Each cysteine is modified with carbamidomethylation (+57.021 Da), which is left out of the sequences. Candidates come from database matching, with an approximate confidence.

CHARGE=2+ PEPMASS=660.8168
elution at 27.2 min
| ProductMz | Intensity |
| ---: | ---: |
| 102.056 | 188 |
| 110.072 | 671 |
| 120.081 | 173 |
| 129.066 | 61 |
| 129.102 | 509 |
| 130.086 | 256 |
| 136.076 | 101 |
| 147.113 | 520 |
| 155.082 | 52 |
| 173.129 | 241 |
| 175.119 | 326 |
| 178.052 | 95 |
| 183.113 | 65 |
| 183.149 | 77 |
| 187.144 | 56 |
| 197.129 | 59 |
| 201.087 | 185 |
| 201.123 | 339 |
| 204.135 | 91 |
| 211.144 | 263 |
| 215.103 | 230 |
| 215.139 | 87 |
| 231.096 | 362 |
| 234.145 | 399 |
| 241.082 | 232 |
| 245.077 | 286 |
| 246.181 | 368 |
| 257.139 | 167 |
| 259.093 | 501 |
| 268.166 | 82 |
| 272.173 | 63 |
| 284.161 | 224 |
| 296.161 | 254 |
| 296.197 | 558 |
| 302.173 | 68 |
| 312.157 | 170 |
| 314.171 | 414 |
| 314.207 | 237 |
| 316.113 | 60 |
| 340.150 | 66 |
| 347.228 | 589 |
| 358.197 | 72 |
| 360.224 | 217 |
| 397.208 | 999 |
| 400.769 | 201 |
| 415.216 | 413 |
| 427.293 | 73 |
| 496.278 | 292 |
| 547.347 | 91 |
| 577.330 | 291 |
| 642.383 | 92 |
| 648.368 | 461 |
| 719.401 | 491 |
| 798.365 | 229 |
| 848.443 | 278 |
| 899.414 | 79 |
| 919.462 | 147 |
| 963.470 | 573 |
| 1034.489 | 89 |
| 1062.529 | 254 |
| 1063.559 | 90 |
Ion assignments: 175.119 -> y1 +R | 577.330 -> y5 | 648.368 -> y6 +A | 719.401 -> y7 +A | 848.443 -> y8 +E | 963.470 -> y9 +D | 1062.529 -> y10 +V | 259.093 -> b2 +EE | 241.082 -> b2-H2O | 340.150 -> b3-H2O | 102.056 -> a1 | 231.096 -> a2 | 284.161 -> internal-STL-H2O | 302.173 -> internal-STL | 316.113 -> internal-DEA
Matches:
- EEVDEAASTLTR (prob. 0.99)
Monoisotopic mass: 1319.6205 Da
Precursor error: -1.1 ppm
Share of listed intensity explained: 29%
Backbone bonds with an ion: 7 of 11
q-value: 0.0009
Protein's organism: Homo sapiens
Neutral mass: 1319.619 Da
Stretches of unproven order: S8-T11

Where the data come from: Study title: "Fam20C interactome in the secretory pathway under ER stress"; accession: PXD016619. Taxon: Homo sapiens. The protease used was trypsin. The instrument was Q Exactive, and the fragmentation method was HCD.